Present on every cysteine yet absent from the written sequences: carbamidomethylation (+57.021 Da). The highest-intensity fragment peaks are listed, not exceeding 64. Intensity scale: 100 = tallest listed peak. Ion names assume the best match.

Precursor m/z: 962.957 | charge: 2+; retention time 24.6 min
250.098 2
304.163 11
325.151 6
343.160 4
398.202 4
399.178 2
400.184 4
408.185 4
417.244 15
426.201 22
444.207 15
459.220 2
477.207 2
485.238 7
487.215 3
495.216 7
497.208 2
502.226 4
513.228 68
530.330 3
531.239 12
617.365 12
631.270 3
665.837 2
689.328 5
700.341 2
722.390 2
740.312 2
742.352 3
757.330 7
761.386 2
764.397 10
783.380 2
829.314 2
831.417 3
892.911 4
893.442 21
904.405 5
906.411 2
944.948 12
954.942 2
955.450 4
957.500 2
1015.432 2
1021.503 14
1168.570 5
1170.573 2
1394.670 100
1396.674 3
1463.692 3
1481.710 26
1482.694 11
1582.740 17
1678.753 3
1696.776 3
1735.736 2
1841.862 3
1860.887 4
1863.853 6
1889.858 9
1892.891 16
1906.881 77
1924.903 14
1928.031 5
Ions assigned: y_2 304.163, y_3 417.244, y_4 530.330, y_5 617.365, y_6 764.397, y_7 893.442, y_8 1021.503, y_9 1168.570, y_11 1394.670, y_12 1481.710, y_13 1582.740, y_14 1696.776, b_3 343.160, b_4 444.207, b_5 531.239, b_7 757.330, b_8 904.405, y_8-CH4SO 957.500, y_11-NH3(2+) 689.328, y_12-H2O 1463.692, y_14-H2O 1678.753, b_3-H2O 325.151, b_4-H2O 426.201, b_5-H2O 513.228, b_7-NH3 740.312, b_9-NH3 1015.432, precursor 1924.903, internal-NTSP 400.184, internal-PEFQ 502.226, internal-PEFQE 631.270
ID: [+27.9949]-LSNTSPEFQEM[+15.9949]SLLER
Confidence: likely, 75%
Lower-ranked matches: LS[+27.9949]NTSPEFQEM[+15.9949]SLLER (unlikely, 10%)
The site of the modification is ambiguous.
From protein: Phosphatidylinositol-3-phosphatase SAC1 (Sacm1l, Q9EP69)
Position in protein: 146-161
Taxon: Mus musculus

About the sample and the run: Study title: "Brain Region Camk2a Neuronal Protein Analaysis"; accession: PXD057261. The material is from Mus musculus. The sample: extract: BONCAT-labelled protein enrichment (DBCO beads). Enzyme: trypsin. Measurements were performed with timsTOF Pro as the instrument.